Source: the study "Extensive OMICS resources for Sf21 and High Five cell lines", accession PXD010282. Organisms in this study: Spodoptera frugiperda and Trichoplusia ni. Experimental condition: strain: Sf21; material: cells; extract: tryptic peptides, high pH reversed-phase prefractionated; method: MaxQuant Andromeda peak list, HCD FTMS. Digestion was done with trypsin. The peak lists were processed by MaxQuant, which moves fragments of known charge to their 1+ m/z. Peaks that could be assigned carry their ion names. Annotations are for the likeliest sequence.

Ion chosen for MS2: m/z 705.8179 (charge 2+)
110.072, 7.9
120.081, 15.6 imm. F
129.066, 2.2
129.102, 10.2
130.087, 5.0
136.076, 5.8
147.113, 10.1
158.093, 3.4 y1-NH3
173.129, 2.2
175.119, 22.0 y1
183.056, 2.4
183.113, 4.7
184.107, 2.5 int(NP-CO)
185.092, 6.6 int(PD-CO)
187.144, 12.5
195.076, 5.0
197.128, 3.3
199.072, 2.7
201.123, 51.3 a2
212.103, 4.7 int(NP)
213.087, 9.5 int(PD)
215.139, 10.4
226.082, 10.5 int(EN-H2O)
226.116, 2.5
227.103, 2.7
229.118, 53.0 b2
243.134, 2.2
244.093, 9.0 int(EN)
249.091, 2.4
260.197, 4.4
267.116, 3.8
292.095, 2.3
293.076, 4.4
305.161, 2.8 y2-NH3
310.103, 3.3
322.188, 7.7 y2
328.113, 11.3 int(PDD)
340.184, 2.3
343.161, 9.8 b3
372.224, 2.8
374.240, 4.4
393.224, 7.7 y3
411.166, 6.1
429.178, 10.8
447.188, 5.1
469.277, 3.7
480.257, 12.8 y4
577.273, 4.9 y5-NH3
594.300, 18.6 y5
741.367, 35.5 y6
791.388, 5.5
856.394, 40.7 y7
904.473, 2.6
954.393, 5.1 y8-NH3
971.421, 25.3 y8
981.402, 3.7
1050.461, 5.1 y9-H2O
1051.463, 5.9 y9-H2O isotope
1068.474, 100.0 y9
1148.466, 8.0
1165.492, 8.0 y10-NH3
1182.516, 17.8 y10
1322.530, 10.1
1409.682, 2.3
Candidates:
  VENPDDFNSAFR, high, 99%
Modifications: none
Monoisotopic mass: 1409.6212 Da
Mass error: +0.1 ppm
Intensity explained: 74%
Bonds covered: 10 of 11
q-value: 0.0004